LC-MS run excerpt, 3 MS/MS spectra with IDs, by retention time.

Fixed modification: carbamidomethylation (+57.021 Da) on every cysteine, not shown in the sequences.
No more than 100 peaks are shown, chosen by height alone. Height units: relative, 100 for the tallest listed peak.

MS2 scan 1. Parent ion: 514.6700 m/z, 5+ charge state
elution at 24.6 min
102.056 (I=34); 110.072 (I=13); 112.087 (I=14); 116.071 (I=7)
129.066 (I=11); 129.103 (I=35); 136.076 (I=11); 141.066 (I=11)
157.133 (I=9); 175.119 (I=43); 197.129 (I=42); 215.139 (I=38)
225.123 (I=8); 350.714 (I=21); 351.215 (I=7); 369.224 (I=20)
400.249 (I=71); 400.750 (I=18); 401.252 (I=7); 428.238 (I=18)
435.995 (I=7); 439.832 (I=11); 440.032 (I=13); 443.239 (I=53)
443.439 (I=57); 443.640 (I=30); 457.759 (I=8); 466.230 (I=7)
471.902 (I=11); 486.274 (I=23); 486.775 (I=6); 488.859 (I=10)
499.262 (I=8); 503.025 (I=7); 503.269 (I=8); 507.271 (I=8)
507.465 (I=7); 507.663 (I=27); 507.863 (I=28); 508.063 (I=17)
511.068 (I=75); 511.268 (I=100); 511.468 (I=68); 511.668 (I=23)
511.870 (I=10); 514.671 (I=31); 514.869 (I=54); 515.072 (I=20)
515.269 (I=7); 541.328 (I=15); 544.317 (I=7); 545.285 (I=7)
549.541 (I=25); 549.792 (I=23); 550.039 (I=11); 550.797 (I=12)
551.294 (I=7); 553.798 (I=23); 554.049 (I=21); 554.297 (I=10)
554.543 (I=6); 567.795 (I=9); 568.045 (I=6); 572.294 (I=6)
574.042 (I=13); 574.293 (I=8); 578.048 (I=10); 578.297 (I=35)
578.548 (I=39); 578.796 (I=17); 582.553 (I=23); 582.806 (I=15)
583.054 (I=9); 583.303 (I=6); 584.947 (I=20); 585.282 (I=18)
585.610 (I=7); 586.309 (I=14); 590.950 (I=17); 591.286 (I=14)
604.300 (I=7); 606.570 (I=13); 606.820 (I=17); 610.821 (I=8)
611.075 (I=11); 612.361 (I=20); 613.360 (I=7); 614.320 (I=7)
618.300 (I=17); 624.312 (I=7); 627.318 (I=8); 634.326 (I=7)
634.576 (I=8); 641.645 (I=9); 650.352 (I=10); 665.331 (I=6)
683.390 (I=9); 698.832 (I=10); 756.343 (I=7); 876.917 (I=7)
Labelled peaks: 511.268 is parent-17(5+); 511.068 is parent-18(5+); 400.249 is y7(2+); 511.468 is parent-17(5+) isotope; 443.439 is y19(5+) isotope; 514.869 is parent(5+) isotope; 443.239 is y19(5+); 175.119 is y1; 215.139 is a2; 102.056 is a1; 514.671 is parent(5+); 443.640 is y19(5+) 2nd isotope; 511.668 is parent-17(5+) 2nd isotope; 486.274 is y9(2+); 350.714 is y6(2+); 515.072 is parent(5+) 2nd isotope; 612.361 is y5-17; 428.238 is y3-17; 400.750 is y7(2+) isotope; 590.950 is b15(3+); 541.328 is y4-17; 586.309 is y11(2+); 112.087 is Imm-R-17; 591.286 is b15(3+) isotope; 511.870 is parent-17(5+) 3rd isotope; 650.352 is y12(2+); 488.859 is y21(5+); 683.390 is y6-17; 457.759 is y8(2+); 225.123 is b2-18; 613.360 is y5-17 isotope; 401.252 is y7(2+) 2nd isotope; 351.215 is y6(2+) isotope; 515.269 is parent(5+) 3rd isotope; 876.917 is b15-18(2+); 486.775 is y9(2+) isotope
Call: ELDGERERREKAEGDVAALNRR
Certainty: very likely
Elemental formula: C103H177N39O38 | From protein: Tropomyosin alpha-4 chain (TPM4, P67936) | Neutral mass: 2568.314 Da | Residues whose order the peaks leave open: L2-D3, G4-E10, A12-E13, A17-R21

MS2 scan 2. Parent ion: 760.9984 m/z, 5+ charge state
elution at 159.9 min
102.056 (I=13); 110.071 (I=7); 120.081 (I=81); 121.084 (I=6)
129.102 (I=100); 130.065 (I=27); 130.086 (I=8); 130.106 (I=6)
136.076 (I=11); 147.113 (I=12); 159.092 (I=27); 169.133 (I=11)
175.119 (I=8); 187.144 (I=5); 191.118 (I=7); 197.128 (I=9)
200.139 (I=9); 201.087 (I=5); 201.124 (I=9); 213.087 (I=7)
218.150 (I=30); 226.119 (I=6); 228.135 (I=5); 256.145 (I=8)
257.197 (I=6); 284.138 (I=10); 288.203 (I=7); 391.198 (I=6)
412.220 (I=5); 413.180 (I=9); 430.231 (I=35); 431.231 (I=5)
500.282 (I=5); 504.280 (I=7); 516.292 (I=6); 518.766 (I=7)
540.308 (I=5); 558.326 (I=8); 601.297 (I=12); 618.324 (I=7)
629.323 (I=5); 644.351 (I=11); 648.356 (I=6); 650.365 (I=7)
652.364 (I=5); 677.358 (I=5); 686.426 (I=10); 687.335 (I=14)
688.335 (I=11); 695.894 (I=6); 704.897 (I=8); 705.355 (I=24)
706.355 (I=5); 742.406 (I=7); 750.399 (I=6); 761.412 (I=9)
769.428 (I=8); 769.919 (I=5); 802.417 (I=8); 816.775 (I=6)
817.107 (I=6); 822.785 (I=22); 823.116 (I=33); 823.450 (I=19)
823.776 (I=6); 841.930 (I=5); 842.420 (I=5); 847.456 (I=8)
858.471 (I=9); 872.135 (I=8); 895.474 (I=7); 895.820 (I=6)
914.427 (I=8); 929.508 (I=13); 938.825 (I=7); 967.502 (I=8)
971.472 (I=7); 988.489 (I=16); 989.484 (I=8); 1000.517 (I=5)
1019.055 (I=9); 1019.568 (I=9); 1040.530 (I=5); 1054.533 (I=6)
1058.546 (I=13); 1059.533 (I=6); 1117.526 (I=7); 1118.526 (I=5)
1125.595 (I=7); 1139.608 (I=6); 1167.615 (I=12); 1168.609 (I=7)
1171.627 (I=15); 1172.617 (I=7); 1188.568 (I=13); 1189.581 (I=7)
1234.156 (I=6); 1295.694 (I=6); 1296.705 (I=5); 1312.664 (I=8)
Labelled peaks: 129.102 is y1-18; 120.081 is Imm-F; 430.231 is y4; 823.116 is y22(3+) isotope; 218.150 is y2; 159.092 is Imm-W; 705.355 is b6; 822.785 is y22(3+); 823.450 is y22(3+) 2nd isotope; 988.489 is b8; 1171.627 is y11; 687.335 is b6-18; 1188.568 is b10; 929.508 is y9; 1058.546 is y10; 102.056 is Imm-E; 147.113 is y1; 601.297 is b5-17; 136.076 is Imm-Y; 688.335 is b6-18 isotope; 169.133 is int PV-28; 644.351 is int PVYRQ; 284.138 is int PW; 686.426 is y6; 200.139 is y2-18; 858.471 is y8; 201.124 is y2-17; 413.180 is int PWE; 197.128 is int PV; 130.086 is y1-17; 967.502 is y18-17(2+); 802.417 is b7; 558.326 is y5; 256.145 is int PW-28; 971.472 is b8-17; 1189.581 is b10 isotope; 618.324 is b5; 213.087 is int PD; 504.280 is b4; 895.474 is y24(3+); 650.365 is y12(2+); 1117.526 is b9; 516.292 is int PVYR; 391.198 is b3; 257.197 is int KK; 226.119 is int QP; 121.084 is Imm-F isotope; 130.106 is y1-18 isotope; 431.231 is y4 isotope; 1000.517 is y26(3+); 677.358 is a6; 1118.526 is b9 isotope; 412.220 is y4-18; 706.355 is b6 isotope; 201.087 is int EA; 540.308 is y5-18; 228.135 is int LN; 652.364 is int PPESLK; 1040.530 is y10-18
Call: KFDLNSPWEAFPVYRQPPESLKLEAGDKKPDAK
Certainty: near certain
Elemental formula: C175H266N44O51 | From protein: NADH dehydrogenase [ubiquinone] iron-sulfur protein 3, mitochondrial (NDUFS3, O75489) | Neutral mass: 3799.956 Da | Residues whose order the peaks leave open: K1-D3, P12-L21, G26-D27, P30-D31

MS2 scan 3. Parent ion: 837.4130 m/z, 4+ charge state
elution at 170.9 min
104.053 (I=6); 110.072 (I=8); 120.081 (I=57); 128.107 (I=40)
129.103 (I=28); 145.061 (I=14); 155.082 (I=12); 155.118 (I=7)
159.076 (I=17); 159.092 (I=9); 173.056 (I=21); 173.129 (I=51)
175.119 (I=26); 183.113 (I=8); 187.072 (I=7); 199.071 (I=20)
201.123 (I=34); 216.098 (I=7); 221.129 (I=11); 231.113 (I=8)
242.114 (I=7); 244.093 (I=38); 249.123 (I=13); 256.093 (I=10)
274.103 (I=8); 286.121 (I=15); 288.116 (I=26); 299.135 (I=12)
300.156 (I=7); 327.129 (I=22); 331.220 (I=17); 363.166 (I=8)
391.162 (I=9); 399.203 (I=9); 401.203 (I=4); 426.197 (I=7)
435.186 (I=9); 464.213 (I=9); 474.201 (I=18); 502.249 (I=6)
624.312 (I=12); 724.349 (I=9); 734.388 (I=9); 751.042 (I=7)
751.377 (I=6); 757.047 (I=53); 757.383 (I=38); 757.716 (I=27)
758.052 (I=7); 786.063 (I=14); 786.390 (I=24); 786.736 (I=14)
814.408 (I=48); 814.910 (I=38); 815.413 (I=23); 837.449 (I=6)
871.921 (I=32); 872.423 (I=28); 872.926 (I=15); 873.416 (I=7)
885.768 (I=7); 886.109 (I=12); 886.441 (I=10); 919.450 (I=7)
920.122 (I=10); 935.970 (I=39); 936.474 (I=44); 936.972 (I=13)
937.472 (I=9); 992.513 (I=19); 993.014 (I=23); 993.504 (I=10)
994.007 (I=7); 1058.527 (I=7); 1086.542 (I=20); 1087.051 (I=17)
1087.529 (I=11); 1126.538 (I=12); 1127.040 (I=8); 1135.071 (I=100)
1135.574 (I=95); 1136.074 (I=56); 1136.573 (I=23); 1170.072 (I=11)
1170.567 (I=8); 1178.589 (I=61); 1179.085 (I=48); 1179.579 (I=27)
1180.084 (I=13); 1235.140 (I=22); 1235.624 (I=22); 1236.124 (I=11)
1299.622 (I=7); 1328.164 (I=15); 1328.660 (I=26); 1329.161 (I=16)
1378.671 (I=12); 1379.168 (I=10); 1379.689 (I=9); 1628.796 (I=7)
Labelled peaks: 1135.071 is y20(2+); 1135.574 is y20(2+) isotope; 1178.589 is y21(2+); 120.081 is Imm-F; 1136.074 is y20(2+) 2nd isotope; 757.047 is y20(3+); 173.129 is a2; 1179.085 is y21(2+) isotope; 814.408 is y14(2+); 936.474 is y16(2+) isotope; 935.970 is y16(2+); 814.910 is y14(2+) isotope; 244.093 is int N(deam)GA; 757.383 is y20(3+) isotope; 201.123 is b2; 871.921 is y15(2+); 872.423 is y15(2+) isotope; 757.716 is y20(3+) 2nd isotope; 1179.579 is y21(2+) 2nd isotope; 175.119 is y1; 1328.660 is y24(2+) isotope; 1136.573 is y20(2+) 3rd isotope; 993.014 is y17(2+) isotope; 815.413 is y14(2+) 2nd isotope; 1235.140 is y22(2+); 173.056 is int N(deam)G; 1086.542 is y19(2+); 992.513 is y17(2+); 1087.051 is y19(2+) isotope; 159.076 is int TG; 331.220 is y2; 1329.161 is y24(2+) 2nd isotope; 286.121 is int PGM; 872.926 is y15(2+) 2nd isotope; 1328.164 is y24(2+); 786.063 is y21(3+); 145.061 is int N(deam)G-28; 936.972 is y16(2+) 2nd isotope; 1180.084 is y21(2+) 3rd isotope; 249.123 is int FT; 624.312 is y16(3+); 1126.538 is y20-17(2+); 155.082 is int PG; 886.109 is y24(3+) isotope; 1378.671 is y25(2+); 1170.072 is y21-17(2+); 221.129 is int FT-28; 256.093 is int TN(deam)G-18; 886.441 is y24(3+) 2nd isotope; 1379.168 is y25(2+) isotope; 734.388 is y13(2+); 937.472 is y16(2+) 3rd isotope; 435.186 is int FTGE; 724.349 is y6-17; 391.162 is int N(deam)GAF; 159.092 is Imm-W; 399.203 is int PGMI; 231.113 is int FT-18; 110.072 is Imm-H; 1127.040 is y20-17(2+) isotope; 274.103 is int TN(deam)G; 183.113 is b2-18; 1170.567 is y21-17(2+) isotope; 758.052 is y20(3+) 3rd isotope; 242.114 is int SPG; 187.072 is int GE; 300.156 is int GEI; 1299.622 is y23(2+); 919.450 is y25(3+); 426.197 is b5-18; 885.768 is y24(3+); 104.053 is Imm-M; 401.203 is int TGEI
Call: VTN(deam)GAFTGEISPGMIKDCGATWVVLGHSERR
Certainty: near certain
Elemental formula: C144H228N42O46S2 | From protein: Triosephosphate isomerase (TPI1, P60174) | Neutral mass: 3345.623 Da | Residues whose order the peaks leave open: V1-T2, N3-F6, G13-M14, G19-E29

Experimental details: Material from Homo sapiens was analysed. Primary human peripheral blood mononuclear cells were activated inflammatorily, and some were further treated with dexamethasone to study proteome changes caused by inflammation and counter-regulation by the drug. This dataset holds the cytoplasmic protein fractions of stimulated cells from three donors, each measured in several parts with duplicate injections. Proteolysis was carried out with trypsin. Ions fragmented via HCD.